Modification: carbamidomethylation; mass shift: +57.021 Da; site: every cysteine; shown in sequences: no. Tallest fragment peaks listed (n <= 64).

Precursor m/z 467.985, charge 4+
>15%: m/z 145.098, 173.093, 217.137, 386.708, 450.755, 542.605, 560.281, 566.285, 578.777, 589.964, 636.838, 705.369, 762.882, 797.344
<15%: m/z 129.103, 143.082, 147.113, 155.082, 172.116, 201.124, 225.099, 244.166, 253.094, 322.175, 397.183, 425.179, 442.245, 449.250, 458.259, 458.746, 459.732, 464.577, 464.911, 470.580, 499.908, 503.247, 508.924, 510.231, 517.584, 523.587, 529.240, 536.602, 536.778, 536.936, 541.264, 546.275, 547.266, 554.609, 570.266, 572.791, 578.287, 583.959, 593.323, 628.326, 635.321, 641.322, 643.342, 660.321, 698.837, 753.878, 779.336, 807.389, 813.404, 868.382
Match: TAATDHSLGDSRRQPEK
Estimated confidence: near certain, 99%
Next best: none close
Mods: none; Chemical formula: C75H125N27O29; Monoisotopic mass: 1867.9137 Da; Cleavages seen: 10 of 16; Measured neutral mass: 1867.911 Da; Order not shown by the fragments: G9-D10, S11-E16
Peak identities:
147.113	y1
450.755	y7^2+
536.778	y9^2+
593.323	y10^2+
636.838	y11^2+
705.369	y12^2+
470.580	y12^3+
762.882	y13^2+
508.924	y13^3+
813.404	y14^2+
542.605	y14^3+
566.285	y15^3+
589.964	y16^3+
173.093	b2
129.103	y1-H2O
442.245	y7-NH3^2+
628.326	y11-NH3^2+
753.878	y13-H2O^2+
155.082	b2-H2O
145.098	a2
143.082	int. AA
201.124	int. SL
225.099	int. HS
253.094	int. DH
425.179	int. ATDH

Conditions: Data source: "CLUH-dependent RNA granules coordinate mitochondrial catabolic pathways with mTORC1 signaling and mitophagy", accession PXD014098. This one is from Mus musculus. Recorded for this sample: material: primary hepatocytes; genotype: liver-specific Cluh knockout. Protein digestion was performed with trypsin. Peptides were fragmented with HCD and the spectra were recorded on Q Exactive.